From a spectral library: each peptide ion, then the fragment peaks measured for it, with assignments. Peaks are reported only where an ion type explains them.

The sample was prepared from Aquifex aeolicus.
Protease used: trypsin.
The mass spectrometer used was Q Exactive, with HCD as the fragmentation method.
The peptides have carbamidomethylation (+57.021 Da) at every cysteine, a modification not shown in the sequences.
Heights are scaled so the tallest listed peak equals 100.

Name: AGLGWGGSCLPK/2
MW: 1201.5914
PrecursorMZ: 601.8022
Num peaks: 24
159.092 20 immonium W
171.113 4 int GL
216.113 10 int GW-CO
226.155 9 y2-H2O
228.134 4 int GLG
242.150 7 b3
244.108 12 int GW
244.165 42 y2
271.176 8 a4
299.170 12 b4
357.251 5 y3
414.212 3 int GLGW
444.206 10 y8-NH3^2
452.720 3 y8^2
457.255 17 a5
485.248 7 b5
517.281 3 y4
557.279 3 y11-H2O^2
592.797 6 parent-H2O^2
604.310 5 y5
661.340 15 y6
718.356 100 y7
904.433 30 y8
961.456 60 y9
How sure: very strong, 99%

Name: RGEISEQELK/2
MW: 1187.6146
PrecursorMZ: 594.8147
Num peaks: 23
242.186 4 y2-H2O
258.108 5 int EQ
260.197 39 y2
327.663 5 b6-H2O^2
336.669 5 b6^2
343.172 4 b3
371.230 6 y3-H2O
389.239 4 y3
400.698 5 b7^2
456.258 10 b4
465.222 6 b8^2
517.299 4 y4
543.290 7 b5
585.811 7 parent-H2O^2
586.303 23 parent-NH3^2
672.332 29 b6
772.395 5 a7
800.390 32 b7
901.435 20 a8
912.408 7 b8-NH3
929.432 100 b8
1014.526 13 a9
1042.516 34 b9
How sure: very strong, 99%

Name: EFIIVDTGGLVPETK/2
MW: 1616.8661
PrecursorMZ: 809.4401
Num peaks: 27
185.165 7 int IV-CO
199.181 6 int II-CO
213.159 7 int IV
227.103 3 int PE
227.174 4 int II
248.160 15 y2
249.123 24 a2
259.108 6 b2-H2O
277.118 51 b2
328.152 4 int PET
372.191 12 b3-H2O
390.202 37 b3
456.245 3 y4-H2O
474.255 100 y4
485.274 7 b4-H2O
503.286 8 b4
573.324 9 y5
602.354 3 b5
743.431 5 y7
800.446 13 y8
901.500 14 y9
932.471 3 b9
998.519 3 y10-H2O
1016.525 32 y10
1115.592 35 y11
1228.675 20 y12
1341.765 4 y13
How sure: very strong, 99%

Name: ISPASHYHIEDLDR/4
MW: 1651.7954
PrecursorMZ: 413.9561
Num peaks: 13
173.129 55 a2
175.119 100 y1
201.123 49 b2
403.231 38 y3
484.896 72 y12^3
518.256 39 y4
642.804 60 y10^2
647.299 63 y5
678.318 76 y11^2
678.822 78 y11^2+i
760.382 50 y6
897.441 43 y7
1060.503 38 y8
How sure: very strong, 99%